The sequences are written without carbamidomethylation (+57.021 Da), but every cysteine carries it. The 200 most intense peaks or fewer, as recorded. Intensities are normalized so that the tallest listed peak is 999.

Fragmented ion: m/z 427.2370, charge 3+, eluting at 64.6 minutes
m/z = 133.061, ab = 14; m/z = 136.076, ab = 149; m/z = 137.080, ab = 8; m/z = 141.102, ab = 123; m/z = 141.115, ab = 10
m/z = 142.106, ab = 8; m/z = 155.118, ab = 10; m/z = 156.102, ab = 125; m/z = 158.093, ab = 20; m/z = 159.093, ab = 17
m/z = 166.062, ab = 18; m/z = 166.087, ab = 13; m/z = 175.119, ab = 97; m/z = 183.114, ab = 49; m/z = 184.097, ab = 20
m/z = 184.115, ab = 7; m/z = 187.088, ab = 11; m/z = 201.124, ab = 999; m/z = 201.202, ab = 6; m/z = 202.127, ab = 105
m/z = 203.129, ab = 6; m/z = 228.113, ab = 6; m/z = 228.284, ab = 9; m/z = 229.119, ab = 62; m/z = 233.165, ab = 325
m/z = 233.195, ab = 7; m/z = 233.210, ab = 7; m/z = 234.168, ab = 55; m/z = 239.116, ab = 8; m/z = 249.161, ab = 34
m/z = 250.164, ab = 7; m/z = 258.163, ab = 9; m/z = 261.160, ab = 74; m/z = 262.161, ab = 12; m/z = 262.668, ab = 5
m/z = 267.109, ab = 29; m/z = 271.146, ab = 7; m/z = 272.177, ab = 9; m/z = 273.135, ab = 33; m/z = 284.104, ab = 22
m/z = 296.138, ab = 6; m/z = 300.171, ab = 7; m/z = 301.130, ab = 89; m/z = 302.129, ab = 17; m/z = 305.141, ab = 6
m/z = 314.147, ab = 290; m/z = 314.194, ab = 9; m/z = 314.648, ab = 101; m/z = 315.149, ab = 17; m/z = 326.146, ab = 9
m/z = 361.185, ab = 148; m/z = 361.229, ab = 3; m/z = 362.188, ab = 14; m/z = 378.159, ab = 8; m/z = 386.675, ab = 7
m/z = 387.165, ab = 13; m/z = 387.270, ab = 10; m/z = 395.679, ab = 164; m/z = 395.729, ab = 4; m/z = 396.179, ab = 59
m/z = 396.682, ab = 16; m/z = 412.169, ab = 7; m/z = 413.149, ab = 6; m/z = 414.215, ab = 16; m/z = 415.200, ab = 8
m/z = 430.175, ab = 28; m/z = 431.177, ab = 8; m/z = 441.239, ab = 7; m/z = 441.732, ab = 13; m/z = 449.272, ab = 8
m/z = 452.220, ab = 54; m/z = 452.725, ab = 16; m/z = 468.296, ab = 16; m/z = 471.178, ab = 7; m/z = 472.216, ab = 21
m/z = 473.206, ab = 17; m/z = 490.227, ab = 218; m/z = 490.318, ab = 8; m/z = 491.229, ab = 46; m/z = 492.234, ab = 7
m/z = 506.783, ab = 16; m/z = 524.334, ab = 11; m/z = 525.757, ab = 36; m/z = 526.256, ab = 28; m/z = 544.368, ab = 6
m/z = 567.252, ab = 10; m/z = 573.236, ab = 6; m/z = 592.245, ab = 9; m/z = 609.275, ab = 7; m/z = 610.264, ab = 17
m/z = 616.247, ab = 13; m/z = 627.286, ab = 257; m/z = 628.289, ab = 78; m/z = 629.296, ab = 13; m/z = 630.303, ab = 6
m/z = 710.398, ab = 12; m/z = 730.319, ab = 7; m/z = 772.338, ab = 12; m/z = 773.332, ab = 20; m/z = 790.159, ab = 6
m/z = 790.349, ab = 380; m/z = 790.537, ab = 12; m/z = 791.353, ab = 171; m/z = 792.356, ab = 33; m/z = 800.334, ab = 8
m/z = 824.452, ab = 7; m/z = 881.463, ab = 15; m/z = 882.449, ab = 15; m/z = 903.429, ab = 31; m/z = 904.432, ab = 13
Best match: LWVGNGEHIVR [90%]
Mods: none | Formula: C58H90N18O15 | Calculated mass: 1278.6833 Da | Precursor mass error: +4.6 ppm | Matched intensity: 4% | Protein: Uncharacterized protein (A0A8R1WFA7) | Residues: 84-94 | Order not fixed by the main ion series: L1-W2, G4-N5, G6-E7, I9-V10
Peak annotations:
- 175.119: y1
- 387.270: y3
- 524.334: y4
- 262.668: y4 2+
- 710.398: y6
- 881.463: y8
- 441.239: y8 2+
- 300.171: b2
- 158.093: y1-NH3
- 272.177: a2
- 159.093: imm W
Probably mixed in: DIFIYHEGER, charge 3, m/z 426.88; its peaks: b2 229.119, y3 361.185, y4 490.227, y5 627.286, y6 790.349

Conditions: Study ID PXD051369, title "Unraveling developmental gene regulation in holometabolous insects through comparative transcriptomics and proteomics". In terms of species, the sample is from Bombyx mori. The sample: material: whole animal; time: pupa, day 3 post-pupation; stage: pupa. Protease for the digest: trypsin. The measurements used Orbitrap Exploris 480 as the mass spectrometer and HCD for fragmentation.